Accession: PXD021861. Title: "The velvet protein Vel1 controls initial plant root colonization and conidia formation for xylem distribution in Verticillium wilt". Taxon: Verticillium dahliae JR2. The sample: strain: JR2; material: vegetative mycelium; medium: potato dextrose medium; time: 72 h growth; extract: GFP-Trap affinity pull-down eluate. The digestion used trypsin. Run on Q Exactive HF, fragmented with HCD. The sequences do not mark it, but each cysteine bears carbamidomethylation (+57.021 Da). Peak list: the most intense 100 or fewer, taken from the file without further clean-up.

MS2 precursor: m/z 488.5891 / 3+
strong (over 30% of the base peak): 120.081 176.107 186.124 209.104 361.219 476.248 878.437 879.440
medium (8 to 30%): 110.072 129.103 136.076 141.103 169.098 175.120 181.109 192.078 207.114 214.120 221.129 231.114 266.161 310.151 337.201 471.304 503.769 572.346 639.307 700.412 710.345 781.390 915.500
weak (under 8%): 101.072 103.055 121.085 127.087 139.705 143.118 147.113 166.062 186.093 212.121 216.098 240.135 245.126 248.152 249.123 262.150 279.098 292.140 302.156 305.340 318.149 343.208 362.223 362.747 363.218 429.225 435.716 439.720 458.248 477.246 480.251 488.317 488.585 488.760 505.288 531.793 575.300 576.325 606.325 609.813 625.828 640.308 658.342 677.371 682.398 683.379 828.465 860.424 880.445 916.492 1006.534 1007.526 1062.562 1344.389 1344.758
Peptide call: NVTSFSQQTPARK 0.90
Precursor mass error: -5.0 ppm
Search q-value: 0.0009
Source protein: Ribosomal eL28/Mak16 domain-containing protein (BJF96_g4611, A0A2J8DQP3)
Labelled peaks:
- immonium Q, 101.072
- immonium F, 120.081
- immonium F M+1, 121.085
- y1-H2O, 129.103
- y1, 147.113
- a2, 186.124
- b2, 214.120
- y8++, 458.248
- y4, 471.304
- y9++, 531.793
- y5, 572.346
- y10++, 575.300
- y11++, 625.828
- y6-H2O, 682.398
- y6-NH3, 683.379
- y6, 700.412
- y7, 828.465
- y8, 915.500
- y9, 1062.562
Probable co-eluting peptide: FTAHKPAAYDVSR/3 at m/z 488.25, with y1 175.120, b2 249.123, y2 262.150, y3 361.219, y4 476.248, y5 639.307, y6 710.345, y8 878.437, y9 1006.534